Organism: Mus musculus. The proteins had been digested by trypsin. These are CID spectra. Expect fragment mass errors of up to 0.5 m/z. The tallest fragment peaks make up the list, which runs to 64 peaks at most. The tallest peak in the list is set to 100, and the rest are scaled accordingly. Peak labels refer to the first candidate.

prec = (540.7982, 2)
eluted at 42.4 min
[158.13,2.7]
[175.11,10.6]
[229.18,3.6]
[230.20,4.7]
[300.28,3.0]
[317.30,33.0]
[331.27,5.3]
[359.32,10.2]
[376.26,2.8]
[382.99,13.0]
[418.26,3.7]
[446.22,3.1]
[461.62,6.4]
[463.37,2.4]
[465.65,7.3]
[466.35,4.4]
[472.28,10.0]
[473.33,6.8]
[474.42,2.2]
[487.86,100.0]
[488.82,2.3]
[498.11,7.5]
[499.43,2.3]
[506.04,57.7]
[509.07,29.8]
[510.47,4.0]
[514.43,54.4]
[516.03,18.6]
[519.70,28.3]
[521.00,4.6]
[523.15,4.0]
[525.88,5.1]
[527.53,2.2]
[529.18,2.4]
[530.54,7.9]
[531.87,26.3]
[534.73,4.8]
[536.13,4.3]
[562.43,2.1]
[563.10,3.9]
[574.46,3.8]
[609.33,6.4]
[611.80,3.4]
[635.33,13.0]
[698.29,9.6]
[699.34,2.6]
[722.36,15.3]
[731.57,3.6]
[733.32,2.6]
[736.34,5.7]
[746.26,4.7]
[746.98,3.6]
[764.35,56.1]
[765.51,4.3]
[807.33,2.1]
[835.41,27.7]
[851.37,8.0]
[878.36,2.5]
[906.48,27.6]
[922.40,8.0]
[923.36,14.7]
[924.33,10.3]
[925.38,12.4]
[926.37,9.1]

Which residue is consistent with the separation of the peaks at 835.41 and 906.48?
Peak-to-peak difference 71.07; matches alanine (A), residue mass 71.04.

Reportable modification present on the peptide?
Modified: yes (a TMT 6/10/11-plex tag on the N-terminus).

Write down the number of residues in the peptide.
7 residues long.

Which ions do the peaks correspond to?
y1 (175.11) | y3 (317.30) | y4 (446.22) | y5 (609.33) | y6 (722.36) | b1 (359.32) | b2 (472.28) | b3 (635.33) | b4 (764.35) | b5 (835.41) | b6 (906.48) | y1-NH3 (158.13) | y2-NH3 (229.18) | a1 (331.27) | precursor-H2O 2+ (531.87) | b4 M+1 (765.51)

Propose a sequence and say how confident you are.
1. [+229.1629]-ELYEAAR (prob. 99%)

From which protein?
Calmodulin-binding transcription activator 1 (Camta1, A2A891), residues 1525 to 1531; it is shared, with other genes numbering 1.